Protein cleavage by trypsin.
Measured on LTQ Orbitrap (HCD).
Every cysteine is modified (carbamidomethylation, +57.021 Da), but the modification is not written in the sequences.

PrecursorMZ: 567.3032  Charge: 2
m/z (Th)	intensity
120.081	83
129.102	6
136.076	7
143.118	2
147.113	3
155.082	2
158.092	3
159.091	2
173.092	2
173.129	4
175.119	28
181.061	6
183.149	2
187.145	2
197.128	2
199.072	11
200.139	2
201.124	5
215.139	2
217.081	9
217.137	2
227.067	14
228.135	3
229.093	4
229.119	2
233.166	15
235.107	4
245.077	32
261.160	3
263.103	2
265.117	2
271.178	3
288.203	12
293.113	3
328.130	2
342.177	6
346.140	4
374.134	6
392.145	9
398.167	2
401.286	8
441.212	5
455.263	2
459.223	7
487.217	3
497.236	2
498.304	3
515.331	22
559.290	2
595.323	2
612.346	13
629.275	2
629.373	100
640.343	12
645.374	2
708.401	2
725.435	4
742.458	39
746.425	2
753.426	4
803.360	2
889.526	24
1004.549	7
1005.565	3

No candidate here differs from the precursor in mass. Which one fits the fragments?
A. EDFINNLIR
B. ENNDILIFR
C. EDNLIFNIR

A = EDFINNLIR.

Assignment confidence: very strong, 99%
Peaks accounted for: y5 = 629.37; imm. F = 120.08; y6 = 742.46; b2 = 245.08; y1 = 175.12; y7 = 889.53; y4 = 515.33; internal FI-CO = 233.17; b2-H2O = 227.07; y5-NH3 = 612.35; y2 = 288.20; a2 = 217.08; b3 = 392.15; y3 = 401.29; y8 = 1004.55; b3-H2O = 374.13; internal INN = 342.18; y6-NH3 = 725.44; internal NN = 229.09; internal DF-CO = 235.11; internal FI = 261.16; internal IN = 228.14; y4-NH3 = 498.30; y2-NH3 = 271.18; y1-NH3 = 158.09; b4-H2O = 487.22; internal DF = 263.10; internal IN-CO = 200.14; internal INNL = 455.26